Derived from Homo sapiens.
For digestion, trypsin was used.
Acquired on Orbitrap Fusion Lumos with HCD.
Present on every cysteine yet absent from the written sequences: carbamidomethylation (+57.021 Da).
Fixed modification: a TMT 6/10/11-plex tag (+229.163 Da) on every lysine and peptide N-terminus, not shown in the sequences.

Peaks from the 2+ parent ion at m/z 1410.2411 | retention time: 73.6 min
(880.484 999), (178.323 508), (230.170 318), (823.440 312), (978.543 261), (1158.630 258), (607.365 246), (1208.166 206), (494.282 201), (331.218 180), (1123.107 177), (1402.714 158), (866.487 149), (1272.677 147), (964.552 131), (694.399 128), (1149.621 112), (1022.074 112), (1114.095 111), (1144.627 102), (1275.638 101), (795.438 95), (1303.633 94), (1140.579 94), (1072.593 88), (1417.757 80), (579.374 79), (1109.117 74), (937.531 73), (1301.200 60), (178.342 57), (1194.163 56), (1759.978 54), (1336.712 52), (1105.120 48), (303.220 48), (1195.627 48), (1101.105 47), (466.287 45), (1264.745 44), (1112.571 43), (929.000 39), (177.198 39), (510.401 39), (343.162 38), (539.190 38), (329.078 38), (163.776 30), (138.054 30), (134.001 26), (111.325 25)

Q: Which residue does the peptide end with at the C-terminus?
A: Glutamate (E)

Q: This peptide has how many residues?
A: It contains 22 residues.

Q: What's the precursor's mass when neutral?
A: Taking the proton mass 1.00728 off the m/z and then multiplying by 2 gives 2818.468 Da.

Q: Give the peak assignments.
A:
1417.757 y12
331.218 b1 +T
494.282 b2 +Y
607.365 b3 +L
694.399 b4 +S
823.440 b5 +E
1140.579 b8 +GPY
1303.633 b9 +Y
1402.714 b10 +V
1759.978 b11 +K
880.484 b11²⁺
929.000 b12²⁺ +P
978.543 b13²⁺ +V
1022.074 b14²⁺ +S
1072.593 b15²⁺ +T
1123.107 b16²⁺ +T
1158.630 b17²⁺ +A
1208.166 b18²⁺ +V
1272.677 b19²⁺ +E
1301.200 b20²⁺ +G
1336.712 b21²⁺ +A
1114.095 b16-H2O²⁺
1149.621 b17-H2O²⁺
303.220 a1
466.287 a2
579.374 a3
1275.638 a9
230.170 cleaved tag

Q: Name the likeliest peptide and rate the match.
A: TYLSEGPYYVKPVSTTAVEGAE
Certainty: 0.99

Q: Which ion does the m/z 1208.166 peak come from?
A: m/z 1208.166 is b18²⁺: the first 18 residues (TYLSEGPYYVKPVSTTAV), charge 2+.